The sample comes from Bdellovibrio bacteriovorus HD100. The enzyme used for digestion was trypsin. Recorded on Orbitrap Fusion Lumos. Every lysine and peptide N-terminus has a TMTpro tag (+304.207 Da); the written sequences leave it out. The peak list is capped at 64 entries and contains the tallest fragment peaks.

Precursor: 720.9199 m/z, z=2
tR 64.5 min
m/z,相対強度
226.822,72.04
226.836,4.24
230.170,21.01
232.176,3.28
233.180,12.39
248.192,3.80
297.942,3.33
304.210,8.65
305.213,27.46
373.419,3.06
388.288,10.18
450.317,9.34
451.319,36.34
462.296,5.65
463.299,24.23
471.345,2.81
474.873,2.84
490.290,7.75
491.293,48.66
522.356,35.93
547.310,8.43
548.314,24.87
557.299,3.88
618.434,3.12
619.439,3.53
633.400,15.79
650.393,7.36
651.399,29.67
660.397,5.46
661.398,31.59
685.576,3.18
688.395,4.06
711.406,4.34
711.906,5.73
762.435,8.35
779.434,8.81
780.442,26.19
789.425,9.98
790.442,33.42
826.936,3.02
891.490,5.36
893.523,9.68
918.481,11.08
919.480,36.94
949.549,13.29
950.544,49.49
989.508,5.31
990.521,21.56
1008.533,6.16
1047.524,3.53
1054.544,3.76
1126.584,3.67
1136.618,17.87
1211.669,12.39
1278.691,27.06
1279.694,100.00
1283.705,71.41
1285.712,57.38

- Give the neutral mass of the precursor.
  Applying (m/z − 1.00728) × 2 yields 1439.825 Da.

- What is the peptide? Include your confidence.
  WGIEEAK (near certain, 99%)

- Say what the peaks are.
  y1 at 451.319 | y2 at 522.356 | y3 at 651.399 | y4 at 780.442 | y5 at 893.523 | y6 at 950.544 | b1 at 491.293 | b2 at 548.314 | b3 at 661.398 | b4 at 790.442 | b5 at 919.480 | b6 at 990.521 | y4-H2O at 762.435 | a1 at 463.299 | a3 at 633.400 | a5 at 891.490 | cleaved tag at 305.213

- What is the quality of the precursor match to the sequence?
  -1.2 ppm, based on a calculated m/z of 720.9208.

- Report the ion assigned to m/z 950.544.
  m/z 950.544 represents y6, namely the last 6 residues (GIEEAK), charge 1+.

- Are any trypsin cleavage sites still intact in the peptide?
  There are none.

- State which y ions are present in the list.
  y1, y2, y3, y4, y5 and y6.